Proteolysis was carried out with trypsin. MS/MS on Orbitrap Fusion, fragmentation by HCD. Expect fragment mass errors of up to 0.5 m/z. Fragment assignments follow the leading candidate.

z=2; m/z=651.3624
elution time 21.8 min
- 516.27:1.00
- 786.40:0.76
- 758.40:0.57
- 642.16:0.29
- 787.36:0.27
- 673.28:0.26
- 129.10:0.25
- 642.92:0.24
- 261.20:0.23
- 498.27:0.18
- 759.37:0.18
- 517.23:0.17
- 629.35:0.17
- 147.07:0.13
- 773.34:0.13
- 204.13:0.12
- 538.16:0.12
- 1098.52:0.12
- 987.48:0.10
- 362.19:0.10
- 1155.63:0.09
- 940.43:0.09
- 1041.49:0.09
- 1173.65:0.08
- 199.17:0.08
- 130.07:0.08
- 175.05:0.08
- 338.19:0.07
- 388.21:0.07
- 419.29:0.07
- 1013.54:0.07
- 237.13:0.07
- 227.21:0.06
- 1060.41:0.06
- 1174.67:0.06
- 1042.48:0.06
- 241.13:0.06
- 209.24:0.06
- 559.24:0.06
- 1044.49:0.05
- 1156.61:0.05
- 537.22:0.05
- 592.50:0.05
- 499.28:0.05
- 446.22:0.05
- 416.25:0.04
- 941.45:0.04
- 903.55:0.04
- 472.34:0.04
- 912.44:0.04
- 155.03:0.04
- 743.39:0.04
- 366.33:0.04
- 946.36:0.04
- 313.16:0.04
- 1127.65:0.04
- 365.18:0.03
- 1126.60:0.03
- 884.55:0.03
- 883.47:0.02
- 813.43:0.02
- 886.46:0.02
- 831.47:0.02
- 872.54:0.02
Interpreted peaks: 147.07 (y_1 +K), 204.13 (y_2 +G), 261.20 (y_3 +G), 362.19 (y_4 +T), 419.29 (y_5 +G), 516.27 (y_6 +P), 629.35 (y_7 +I), 743.39 (y_8 +N), 1044.49 (y_11 +STL), 446.22 (b_4), 559.24 (b_5 +L), 673.28 (b_6 +N), 786.40 (b_7 +I), 883.47 (b_8 +P), 940.43 (b_9 +G), 1041.49 (b_10 +T), 1098.52 (b_11 +G), 1155.63 (b_12 +G), 129.10 (y_1-H2O), 498.27 (y_6-H2O), 241.13 (b_2-NH3), 758.40 (a_7), 1013.54 (a_10), 1127.65 (a_12), 642.16 (parent-H2O++), 517.23 (y_6 isotope), 787.36 (b_7 isotope), 941.45 (b_9 isotope), 1042.48 (b_10 isotope), 1156.61 (b_12 isotope)
Sequence: TRSTLNIPGTGGK
Assignment confidence: 99%
Monoisotopic mass: 1300.7099 Da; Precursor mass error: +0.3 ppm; Share of listed intensity explained: 72%; Bonds covered: 10 of 12; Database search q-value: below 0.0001; Observed mass: 1300.710 Da